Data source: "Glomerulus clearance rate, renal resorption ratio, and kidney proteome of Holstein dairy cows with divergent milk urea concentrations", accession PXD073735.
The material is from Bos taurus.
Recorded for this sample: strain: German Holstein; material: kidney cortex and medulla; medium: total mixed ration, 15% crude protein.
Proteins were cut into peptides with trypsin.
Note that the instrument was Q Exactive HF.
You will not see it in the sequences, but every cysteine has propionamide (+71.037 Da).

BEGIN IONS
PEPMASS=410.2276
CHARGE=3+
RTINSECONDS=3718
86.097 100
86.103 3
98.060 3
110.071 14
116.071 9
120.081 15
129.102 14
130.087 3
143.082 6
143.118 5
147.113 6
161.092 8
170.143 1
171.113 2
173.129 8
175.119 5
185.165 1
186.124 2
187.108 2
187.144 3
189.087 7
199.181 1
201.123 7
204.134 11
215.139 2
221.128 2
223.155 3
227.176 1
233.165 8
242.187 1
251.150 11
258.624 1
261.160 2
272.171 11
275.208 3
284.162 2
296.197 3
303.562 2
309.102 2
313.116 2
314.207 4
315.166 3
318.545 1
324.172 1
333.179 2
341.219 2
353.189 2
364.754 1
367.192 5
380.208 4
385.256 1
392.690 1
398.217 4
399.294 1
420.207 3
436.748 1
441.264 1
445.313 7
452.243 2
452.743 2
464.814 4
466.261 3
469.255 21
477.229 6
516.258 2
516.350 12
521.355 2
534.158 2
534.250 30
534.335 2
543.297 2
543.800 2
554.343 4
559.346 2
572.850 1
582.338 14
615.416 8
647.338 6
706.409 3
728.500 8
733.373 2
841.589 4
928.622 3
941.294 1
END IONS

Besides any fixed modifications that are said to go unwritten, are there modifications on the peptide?
Nope.

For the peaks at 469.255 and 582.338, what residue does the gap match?
Measured gap 113.083 versus residue mass 113.084: a match to leucine or isoleucine (L/I).

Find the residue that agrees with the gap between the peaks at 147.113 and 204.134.
Spacing 57.021 -> glycine (G), residue mass 57.021.

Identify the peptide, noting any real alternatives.
HLFAILGGSEGK
Conf.: confident, 99%

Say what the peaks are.
86.097 immonium L/I; 110.071 immonium H; 120.081 immonium F; 129.102 y1-H2O+; 130.087 y1-NH3+; 143.118 internal-LG-CO; 147.113 y1+; 171.113 internal-LG; 186.124 y2-H2O+; 187.108 y2-NH3+; 199.181 internal-IL-CO; 204.134 y2+; 223.155 a2+; 227.176 internal-IL; 233.165 internal-LF-CO; 251.150 b2+; 258.624 y6-H2O++; 261.160 internal-LF; 315.166 y3-H2O+; 324.172 y7++; 333.179 y3+; 341.219 internal-ILGG; 380.208 b3-H2O+; 398.217 b3+; 420.207 y4+; 469.255 b4+; 477.229 y5+; 534.250 y6+; 554.343 a5+; 582.338 b5+; 647.338 y7+